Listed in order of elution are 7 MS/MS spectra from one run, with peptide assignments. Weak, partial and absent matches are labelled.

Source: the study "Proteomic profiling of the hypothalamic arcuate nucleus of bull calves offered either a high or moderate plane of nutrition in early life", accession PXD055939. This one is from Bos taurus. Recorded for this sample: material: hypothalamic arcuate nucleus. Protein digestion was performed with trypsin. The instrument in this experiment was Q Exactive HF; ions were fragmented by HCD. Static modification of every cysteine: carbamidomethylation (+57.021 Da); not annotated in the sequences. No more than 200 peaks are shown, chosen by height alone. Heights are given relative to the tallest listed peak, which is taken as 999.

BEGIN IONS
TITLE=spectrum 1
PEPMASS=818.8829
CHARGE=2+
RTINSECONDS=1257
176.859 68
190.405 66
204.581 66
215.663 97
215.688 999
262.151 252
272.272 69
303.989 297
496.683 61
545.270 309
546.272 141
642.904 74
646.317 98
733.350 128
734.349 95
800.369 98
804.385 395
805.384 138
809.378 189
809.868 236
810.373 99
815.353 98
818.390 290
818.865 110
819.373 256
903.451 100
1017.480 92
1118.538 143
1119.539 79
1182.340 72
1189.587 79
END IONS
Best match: QSSGSATNVASTPADSR with an M+1 precursor
Confidence: confident, 99%
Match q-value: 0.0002
Stretches of unproven order: Q1-S5, P13-D15, S16-R17
Peak identities:
262.15 → y2
545.27 → y5
646.32 → y6
733.35 → y7
804.39 → y8
903.45 → y9
1017.48 → y10
1118.54 → y11
1189.59 → y12
815.35 → b9-17
809.38 → p-18^2+
809.87 → p-17^2+
546.27 → y5 13C
734.35 → y7 13C
805.38 → y8 13C
810.37 → p-17^2+ 13C
1119.54 → y11 13C

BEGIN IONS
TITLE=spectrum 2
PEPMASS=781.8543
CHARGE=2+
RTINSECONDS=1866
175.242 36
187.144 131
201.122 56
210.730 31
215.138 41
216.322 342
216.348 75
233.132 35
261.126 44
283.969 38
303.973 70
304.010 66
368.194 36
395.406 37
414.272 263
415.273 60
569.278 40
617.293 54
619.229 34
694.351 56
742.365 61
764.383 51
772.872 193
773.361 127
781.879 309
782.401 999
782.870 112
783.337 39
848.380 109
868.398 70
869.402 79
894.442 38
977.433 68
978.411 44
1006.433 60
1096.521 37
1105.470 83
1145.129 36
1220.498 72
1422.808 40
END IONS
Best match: TLQDQEGDM[Oxidation]DPGLK
Confidence: fairly confident, 90%
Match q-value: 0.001
Stretches of unproven order: T1-L2, G7-D10, P11-K14
Peak identities:
414.27 → y4
848.38 → y8
977.43 → y9
1105.47 → y10
1220.50 → y11
215.14 → b2
773.36 → y7-18
187.14 → a2
415.27 → y4 13C

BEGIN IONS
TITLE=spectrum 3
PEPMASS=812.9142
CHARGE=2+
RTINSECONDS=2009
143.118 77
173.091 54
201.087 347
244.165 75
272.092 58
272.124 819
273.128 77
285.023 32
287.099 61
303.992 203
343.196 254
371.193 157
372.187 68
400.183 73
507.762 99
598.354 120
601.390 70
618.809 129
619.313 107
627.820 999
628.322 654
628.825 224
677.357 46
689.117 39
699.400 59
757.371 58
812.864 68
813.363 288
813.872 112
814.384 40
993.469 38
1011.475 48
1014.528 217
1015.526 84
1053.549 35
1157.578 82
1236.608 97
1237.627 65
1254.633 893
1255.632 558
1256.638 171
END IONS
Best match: AEAVPN[Deamidated]SQQTPVGTPK
Confidence: tentative, 60%
Not ruled out: AEAVPNSQQ[Deamidated]TPVGTPK - doubtful, 15%; AEAVPNSQ[Deamidated]QTPVGTPK - doubtful, 15%
Peak identities (top candidate):
244.17 → y2
598.35 → y6
699.40 → y7
1157.58 → y11
1254.63 → y12
627.82 → y12^2+
677.36 → y13^2+
201.09 → b2
272.12 → b3
371.19 → b4
1236.61 → y12-18
618.81 → y12-18^2+
173.09 → a2
343.20 → a4
273.13 → b3 13C
619.31 → y12-18^2+ 13C
628.32 → y12^2+ 13C
628.83 → y12^2+ 13C2
1255.63 → y12 13C
1256.64 → y12 13C2

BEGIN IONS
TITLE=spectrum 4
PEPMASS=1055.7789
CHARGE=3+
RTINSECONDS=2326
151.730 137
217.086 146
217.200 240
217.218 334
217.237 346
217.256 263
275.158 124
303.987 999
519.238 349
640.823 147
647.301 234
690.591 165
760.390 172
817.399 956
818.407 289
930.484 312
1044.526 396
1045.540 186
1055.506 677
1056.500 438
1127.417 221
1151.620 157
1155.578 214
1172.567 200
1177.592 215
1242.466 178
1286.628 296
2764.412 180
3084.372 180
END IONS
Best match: SEEENHDQSADQEESYNQNLGLQDQEK with an M+1 precursor
Confidence: fairly confident, 90%
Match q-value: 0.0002
Stretches of unproven order: S1-A10, D11-Y16, N17-Q18, D24-K27
Peak identities:
519.24 → y4
647.30 → y5
760.39 → y6
817.40 → y7
930.48 → y8
1044.53 → y9
1286.63 → y11
1127.42 → b10
818.41 → y7 13C

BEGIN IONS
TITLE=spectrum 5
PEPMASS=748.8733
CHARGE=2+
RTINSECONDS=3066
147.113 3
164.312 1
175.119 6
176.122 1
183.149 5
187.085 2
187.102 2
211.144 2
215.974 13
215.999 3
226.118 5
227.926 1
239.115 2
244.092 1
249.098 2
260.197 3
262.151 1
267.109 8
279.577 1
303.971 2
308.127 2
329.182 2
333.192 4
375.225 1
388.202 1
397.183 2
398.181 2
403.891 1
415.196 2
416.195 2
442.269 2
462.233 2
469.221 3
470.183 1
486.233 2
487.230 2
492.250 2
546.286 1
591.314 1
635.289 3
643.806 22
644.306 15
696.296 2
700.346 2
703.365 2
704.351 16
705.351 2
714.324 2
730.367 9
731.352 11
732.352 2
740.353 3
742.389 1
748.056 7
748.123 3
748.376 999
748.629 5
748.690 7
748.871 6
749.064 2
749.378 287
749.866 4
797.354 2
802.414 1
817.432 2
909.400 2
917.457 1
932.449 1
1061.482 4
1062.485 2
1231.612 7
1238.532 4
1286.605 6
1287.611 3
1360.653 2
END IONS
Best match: PLPQEDQQVEWK
Confidence: confident, 99%
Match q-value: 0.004
Stretches of unproven order: P3-Q4, Q7-V9
Peak identities:
147.11 → y1
333.19 → y2
462.23 → y3
817.43 → y6
932.45 → y7
1061.48 → y8
1286.61 → y10
643.81 → y10^2+
700.35 → y11^2+
211.14 → b2
635.29 → y10-17^2+
183.15 → a2
740.35 → p-17^2+
748.87 → p^2+
415.20 → internal VEW
644.31 → y10^2+ 13C
1062.49 → y8 13C
1287.61 → y10 13C

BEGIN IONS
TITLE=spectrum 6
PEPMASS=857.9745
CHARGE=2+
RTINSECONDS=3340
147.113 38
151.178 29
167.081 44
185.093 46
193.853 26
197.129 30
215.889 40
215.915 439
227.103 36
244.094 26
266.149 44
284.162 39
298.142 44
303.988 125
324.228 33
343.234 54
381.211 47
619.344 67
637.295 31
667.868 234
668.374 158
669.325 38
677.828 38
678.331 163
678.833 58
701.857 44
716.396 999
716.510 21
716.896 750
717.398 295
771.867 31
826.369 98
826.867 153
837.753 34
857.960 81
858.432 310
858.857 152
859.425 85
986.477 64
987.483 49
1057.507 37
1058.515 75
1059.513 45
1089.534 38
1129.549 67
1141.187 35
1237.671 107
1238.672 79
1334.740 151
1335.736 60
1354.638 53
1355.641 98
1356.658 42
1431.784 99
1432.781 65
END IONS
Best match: PSVPPPSAEPQIATPVK
Confidence: fairly confident, 90%
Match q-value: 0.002
Stretches of unproven order: P1-S2, P6-T14, P15-V16
Peak identities:
147.11 → y1
343.23 → y3
1237.67 → y12
619.34 → y12^2+
1334.74 → y13
667.87 → y13^2+
1431.78 → y14
716.40 → y14^2+
185.09 → b2
284.16 → b3
381.21 → b4
167.08 → b2-18
266.15 → b3-18
197.13 → internal VP
227.10 → internal EP
298.14 → internal AEP
668.37 → y13^2+ 13C
716.90 → y14^2+ 13C
717.40 → y14^2+ 13C2
1238.67 → y12 13C
1335.74 → y13 13C
1432.78 → y14 13C

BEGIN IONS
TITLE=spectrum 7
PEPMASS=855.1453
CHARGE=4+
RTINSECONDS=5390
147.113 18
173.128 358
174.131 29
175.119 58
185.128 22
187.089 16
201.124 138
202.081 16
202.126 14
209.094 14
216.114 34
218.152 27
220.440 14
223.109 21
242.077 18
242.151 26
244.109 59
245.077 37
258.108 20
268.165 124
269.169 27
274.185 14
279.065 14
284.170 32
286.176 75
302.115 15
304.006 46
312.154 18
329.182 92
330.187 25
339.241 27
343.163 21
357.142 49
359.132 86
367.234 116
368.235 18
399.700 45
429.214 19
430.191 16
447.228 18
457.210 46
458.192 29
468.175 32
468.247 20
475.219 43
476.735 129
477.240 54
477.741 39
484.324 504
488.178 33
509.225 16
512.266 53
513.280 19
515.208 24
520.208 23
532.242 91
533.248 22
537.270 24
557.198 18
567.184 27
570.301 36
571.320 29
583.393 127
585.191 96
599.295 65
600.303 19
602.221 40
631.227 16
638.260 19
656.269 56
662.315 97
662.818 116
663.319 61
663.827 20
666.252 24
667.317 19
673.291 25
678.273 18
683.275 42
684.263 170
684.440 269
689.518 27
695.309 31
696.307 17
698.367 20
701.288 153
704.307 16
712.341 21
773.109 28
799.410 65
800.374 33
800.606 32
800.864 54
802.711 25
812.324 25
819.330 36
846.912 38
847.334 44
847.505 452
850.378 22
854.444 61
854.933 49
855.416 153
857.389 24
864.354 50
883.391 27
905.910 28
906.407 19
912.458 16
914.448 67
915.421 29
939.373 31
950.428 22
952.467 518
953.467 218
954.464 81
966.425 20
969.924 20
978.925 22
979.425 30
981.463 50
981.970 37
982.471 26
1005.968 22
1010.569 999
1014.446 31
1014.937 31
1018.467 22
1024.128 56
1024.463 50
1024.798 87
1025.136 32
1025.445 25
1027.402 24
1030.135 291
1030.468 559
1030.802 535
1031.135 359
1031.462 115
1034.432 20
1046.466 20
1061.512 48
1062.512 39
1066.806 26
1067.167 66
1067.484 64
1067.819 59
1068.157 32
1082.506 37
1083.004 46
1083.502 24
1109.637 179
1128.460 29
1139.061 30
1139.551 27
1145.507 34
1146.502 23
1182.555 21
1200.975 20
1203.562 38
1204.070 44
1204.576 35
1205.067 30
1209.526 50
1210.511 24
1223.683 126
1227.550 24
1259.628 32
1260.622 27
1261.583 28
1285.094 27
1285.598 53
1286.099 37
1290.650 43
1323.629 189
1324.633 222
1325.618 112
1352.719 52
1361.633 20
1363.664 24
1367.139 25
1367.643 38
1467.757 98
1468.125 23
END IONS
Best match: SIQPGSDYYELSDTRESVQEAFDTVSPMHK with an M+1 precursor
Confidence: confident, 99%
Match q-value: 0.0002
Stretches of unproven order: S1-I2, P4-Y8, S12-D13, T14-V18, E20-A21, P27-M28
Peak identities:
147.11 → y1
284.17 → y2
512.27 → y4
599.30 → y5
698.37 → y6
799.41 → y7
914.45 → y8
1061.51 → y9
1261.58 → y11
981.46 → y17^2+
1082.51 → y19^2+
1139.06 → y20^2+
1203.56 → y21^2+
802.71 → y21^3+
1285.09 → y22^2+
1030.14 → y27^3+
201.12 → b2
329.18 → b3
1014.45 → b18^2+
312.15 → b3-17
173.13 → a2
850.38 → p-18^4+
174.13 → a2 13C
202.13 → b2 13C
330.19 → b3 13C
600.30 → y5 13C
981.97 → y17^2+ 13C
982.47 → y17^2+ 13C2
1030.47 → y27^3+ 13C
1030.80 → y27^3+ 13C2
1031.14 → y27^3+ 13C3
1062.51 → y9 13C
1083.00 → y19^2+ 13C
1083.50 → y19^2+ 13C2
1204.07 → y21^2+ 13C
1204.58 → y21^2+ 13C2
1205.07 → y21^2+ 13C3
1285.60 → y22^2+ 13C
1286.10 → y22^2+ 13C2